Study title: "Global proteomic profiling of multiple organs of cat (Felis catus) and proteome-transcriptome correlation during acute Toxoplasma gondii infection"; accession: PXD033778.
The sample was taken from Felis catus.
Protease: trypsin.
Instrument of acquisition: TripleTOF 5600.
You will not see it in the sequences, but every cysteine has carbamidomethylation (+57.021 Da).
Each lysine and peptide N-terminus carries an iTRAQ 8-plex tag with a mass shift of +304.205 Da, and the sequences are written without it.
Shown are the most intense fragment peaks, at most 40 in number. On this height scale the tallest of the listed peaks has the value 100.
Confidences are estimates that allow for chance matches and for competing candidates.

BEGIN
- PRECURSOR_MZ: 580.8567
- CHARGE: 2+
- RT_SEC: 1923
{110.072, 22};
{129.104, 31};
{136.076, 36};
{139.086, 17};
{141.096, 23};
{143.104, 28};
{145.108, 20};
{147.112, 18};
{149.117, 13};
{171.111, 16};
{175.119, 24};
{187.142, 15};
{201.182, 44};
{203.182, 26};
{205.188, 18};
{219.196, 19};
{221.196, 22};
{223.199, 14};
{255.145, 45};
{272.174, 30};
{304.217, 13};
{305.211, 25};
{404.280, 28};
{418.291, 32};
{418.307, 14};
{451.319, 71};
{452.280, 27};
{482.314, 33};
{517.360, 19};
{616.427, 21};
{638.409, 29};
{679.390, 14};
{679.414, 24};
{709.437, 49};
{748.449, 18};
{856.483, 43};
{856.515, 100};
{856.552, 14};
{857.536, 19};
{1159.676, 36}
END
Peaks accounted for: none
Call: not identified
Measured neutral mass: 1159.699 Da